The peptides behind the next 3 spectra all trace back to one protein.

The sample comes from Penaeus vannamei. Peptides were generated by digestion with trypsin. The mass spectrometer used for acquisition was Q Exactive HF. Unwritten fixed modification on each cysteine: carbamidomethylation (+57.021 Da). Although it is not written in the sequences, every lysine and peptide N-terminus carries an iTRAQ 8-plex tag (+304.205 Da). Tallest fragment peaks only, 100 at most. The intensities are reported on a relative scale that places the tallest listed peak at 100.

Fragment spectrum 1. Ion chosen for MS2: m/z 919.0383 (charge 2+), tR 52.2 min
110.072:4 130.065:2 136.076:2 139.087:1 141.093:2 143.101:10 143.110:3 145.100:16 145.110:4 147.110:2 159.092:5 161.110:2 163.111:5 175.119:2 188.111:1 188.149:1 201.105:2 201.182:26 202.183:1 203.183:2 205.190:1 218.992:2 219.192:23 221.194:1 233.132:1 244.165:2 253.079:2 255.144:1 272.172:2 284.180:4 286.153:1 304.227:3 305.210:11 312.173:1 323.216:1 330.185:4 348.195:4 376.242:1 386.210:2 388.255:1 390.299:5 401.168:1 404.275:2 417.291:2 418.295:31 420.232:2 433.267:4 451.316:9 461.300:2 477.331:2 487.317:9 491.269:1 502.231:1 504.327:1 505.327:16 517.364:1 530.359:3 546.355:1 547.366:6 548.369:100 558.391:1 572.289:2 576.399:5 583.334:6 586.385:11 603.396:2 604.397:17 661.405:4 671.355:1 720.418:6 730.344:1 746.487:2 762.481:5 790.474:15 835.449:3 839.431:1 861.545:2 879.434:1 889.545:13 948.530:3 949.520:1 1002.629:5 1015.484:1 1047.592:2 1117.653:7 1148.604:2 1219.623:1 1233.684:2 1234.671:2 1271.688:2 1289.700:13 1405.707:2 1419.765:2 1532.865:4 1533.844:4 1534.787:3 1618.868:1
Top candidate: LSVWVLDGDPK
Confidence: 0.99
Explained peaks: y(1) = 451.316, y(2) = 548.369, y(4) = 720.418, y(5) = 835.449, y(6) = 948.530, y(7) = 1047.592, y(8) = 1233.684, y(10) = 1419.765, b(1) = 418.295, b(2) = 505.327, b(3) = 604.397, b(4) = 790.474, b(5) = 889.545, b(6) = 1002.629, b(7) = 1117.653, b(9) = 1289.700, y(2)-H2O = 530.359, b(2)-H2O = 487.317, b(3)-H2O = 586.385, b(9)-H2O = 1271.688, a(1) = 390.299, a(2) = 477.331, a(3) = 576.399, a(4) = 762.481, a(5) = 861.545, internal-VW = 286.153, internal-LDGD = 401.168, imm. W = 159.092, whole tag = 305.210

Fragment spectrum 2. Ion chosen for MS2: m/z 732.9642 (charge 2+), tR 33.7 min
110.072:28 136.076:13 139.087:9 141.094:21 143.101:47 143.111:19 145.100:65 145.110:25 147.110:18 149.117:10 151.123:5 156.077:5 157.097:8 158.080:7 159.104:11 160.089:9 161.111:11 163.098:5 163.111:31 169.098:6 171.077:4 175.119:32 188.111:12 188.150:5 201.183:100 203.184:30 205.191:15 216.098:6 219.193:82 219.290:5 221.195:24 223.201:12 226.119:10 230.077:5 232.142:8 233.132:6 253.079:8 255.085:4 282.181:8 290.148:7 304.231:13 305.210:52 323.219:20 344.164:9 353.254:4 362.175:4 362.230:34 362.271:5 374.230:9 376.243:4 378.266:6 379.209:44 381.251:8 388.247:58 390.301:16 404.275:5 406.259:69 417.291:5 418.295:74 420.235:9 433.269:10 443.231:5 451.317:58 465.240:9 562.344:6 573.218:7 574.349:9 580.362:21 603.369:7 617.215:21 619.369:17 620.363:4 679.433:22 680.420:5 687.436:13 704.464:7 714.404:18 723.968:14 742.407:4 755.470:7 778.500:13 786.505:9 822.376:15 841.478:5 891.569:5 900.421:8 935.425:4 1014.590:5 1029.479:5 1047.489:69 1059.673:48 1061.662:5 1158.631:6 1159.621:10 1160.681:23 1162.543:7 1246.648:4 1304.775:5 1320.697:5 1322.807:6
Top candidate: TPALVVEK
Confidence: 0.99
Explained peaks: y(1) = 451.317, y(2) = 580.362, y(3) = 679.433, y(4) = 778.500, y(7) = 1059.673, b(1) = 406.259, b(3) = 574.349, b(4) = 687.436, b(5) = 786.505, y(2)-H2O = 562.344, a(1) = 378.266, prec-H2O^2+ = 723.968

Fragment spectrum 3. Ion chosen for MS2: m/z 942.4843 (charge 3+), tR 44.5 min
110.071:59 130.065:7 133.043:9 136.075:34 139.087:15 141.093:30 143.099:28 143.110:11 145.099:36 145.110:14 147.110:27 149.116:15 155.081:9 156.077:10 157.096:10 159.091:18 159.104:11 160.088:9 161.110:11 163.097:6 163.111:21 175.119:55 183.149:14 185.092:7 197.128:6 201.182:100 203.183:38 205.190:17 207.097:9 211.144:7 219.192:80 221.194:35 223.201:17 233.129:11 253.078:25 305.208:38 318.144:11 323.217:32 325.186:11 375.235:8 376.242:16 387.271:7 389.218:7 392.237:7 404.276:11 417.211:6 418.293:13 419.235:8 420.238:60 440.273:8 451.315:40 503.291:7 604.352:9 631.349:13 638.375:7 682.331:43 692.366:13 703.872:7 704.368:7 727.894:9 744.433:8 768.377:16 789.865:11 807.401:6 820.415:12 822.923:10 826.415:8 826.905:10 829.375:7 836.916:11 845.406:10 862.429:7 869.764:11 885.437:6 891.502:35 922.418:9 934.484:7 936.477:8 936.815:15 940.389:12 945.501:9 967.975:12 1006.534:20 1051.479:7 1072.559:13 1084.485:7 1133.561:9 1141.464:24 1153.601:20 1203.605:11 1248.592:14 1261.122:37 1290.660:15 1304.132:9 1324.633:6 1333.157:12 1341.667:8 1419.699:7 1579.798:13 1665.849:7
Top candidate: DFDYKEEHFDFIQQSIR
Confidence: 0.99
Explained peaks: y(1) = 175.119, y(3) = 375.235, y(4) = 503.291, y(5) = 631.349, y(6) = 744.433, y(7) = 891.502, y(8) = 1006.534, y(9) = 1153.601, y(10) = 1290.660, y(11) = 1419.699, y(14)^2+ = 1072.559, y(16)^2+ = 1203.605, b(1) = 420.238, b(3) = 682.331, b(4) = 845.406, b(6)^2+ = 703.872, b(8)^2+ = 836.916, b(10)^2+ = 967.975, b(15)-NH3^2+ = 1261.122, a(1) = 392.237, prec-H2O^3+ = 936.477, prec-NH3^3+ = 936.815, internal-FIQ = 389.218, imm. H = 110.071, imm. Y = 136.075, b(6)^2+ isotope = 704.368

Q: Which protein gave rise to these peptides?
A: Dynein light intermediate chain (C7M84_003976, A0A3R7QFP6).

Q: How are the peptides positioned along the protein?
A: LSVWVLDGDPK (96-106), DFDYKEEHFDFIQQSIR (235-251), TPALVVEK (290-297).

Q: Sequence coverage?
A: 36 of its 489 residues (7%).